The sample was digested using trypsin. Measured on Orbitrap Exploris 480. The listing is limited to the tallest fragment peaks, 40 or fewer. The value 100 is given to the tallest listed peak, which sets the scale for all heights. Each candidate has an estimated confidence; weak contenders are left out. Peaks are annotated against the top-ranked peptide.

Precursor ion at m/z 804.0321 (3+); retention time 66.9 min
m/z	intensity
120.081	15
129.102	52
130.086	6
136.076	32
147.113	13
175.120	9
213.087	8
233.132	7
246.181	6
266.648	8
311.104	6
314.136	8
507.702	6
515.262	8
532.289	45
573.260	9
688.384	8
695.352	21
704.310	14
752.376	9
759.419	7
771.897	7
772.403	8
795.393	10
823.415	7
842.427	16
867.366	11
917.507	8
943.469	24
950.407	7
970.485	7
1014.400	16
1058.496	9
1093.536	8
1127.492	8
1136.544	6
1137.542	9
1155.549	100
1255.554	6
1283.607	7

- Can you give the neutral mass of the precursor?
  Neutral mass: 2409.074 Da; formula: (m/z − 1.00728) × 3.

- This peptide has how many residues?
  20 amino acid residues.

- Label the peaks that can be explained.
  F immonium = 120.081, Y immonium = 136.076, y1 = 175.120, int PD = 213.087, y4++ = 266.648, int YM(ox) = 311.104, int PDT = 314.136, b9++ = 507.702, y4-NH3 = 515.262, y4 = 532.289, b6 = 573.260, y5 = 695.352, b7 = 704.310, y6 = 842.427, b8 = 867.366, y7 = 943.469, b9-CH4SO = 950.407, b9 = 1014.400, y8 = 1058.496, b10 = 1127.492, y9-H2O = 1137.542, y9 = 1155.549, b11 = 1255.554, y10 = 1283.607

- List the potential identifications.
  GGKDSQMYM(ox)IQPDTFYPPYR, probability 99%